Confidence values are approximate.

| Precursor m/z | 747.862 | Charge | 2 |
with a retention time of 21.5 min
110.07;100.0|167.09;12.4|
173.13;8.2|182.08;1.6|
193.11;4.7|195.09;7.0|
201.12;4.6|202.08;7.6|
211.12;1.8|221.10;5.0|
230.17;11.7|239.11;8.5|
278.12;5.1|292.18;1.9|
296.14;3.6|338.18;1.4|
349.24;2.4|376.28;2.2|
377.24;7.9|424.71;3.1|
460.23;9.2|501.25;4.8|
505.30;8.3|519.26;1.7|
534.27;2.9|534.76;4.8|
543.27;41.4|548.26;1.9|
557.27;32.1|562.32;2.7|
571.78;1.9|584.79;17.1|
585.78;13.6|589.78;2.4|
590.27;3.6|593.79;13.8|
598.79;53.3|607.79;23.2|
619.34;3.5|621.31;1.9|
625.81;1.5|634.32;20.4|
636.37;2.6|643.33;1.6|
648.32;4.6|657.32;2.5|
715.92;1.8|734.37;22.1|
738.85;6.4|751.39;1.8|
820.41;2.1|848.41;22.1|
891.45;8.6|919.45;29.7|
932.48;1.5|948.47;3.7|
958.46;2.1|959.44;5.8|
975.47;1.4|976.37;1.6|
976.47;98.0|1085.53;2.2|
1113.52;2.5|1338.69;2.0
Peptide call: (+229.16)-FQGGDNAGHTVY - firm, 99%
Explained intensity: 76% | Backbone bonds with an ion: 11 of 11 | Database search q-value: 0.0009 | Precursor neutral mass: 1493.709 Da | Order not fixed by the main ion series: none
Fragment assignments: y1 182.08, y4 519.26, b1 377.24, b2 505.30, b3 562.32, b4 619.34, b5 734.37, b6 848.41, b7 919.45, b8 976.47, b9 1113.52, b9^2 557.27, b10^2 607.79, b11^2 657.32, y4-18 501.25, b8-18 958.46, b8-17 959.44, b9-18^2 548.26, b10-18^2 598.79, b11-18^2 648.32, a1 349.24, a6 820.41, a7 891.45, a8 948.47, a9 1085.53, prec-18^2 738.85, GH-28 internal 167.09, TV-28 internal 173.13, GH internal 195.09, TV internal 201.12, HT-28 internal 211.12, HT-18 internal 221.10, HT internal 239.11, GHT-18 internal 278.12, GHT internal 296.14, HTV internal 338.18, imm H 110.07, tag ion 230.17

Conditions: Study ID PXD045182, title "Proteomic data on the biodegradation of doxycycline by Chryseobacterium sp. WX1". Source organism: Chryseobacterium sp. P567. Experimental condition: strain: WX1; material: cells; time: 24 h; medium: doxycycline degradation medium. Proteolytic enzyme: trypsin. Peptides were fragmented with HCD and the spectra were recorded on Orbitrap Exploris 480.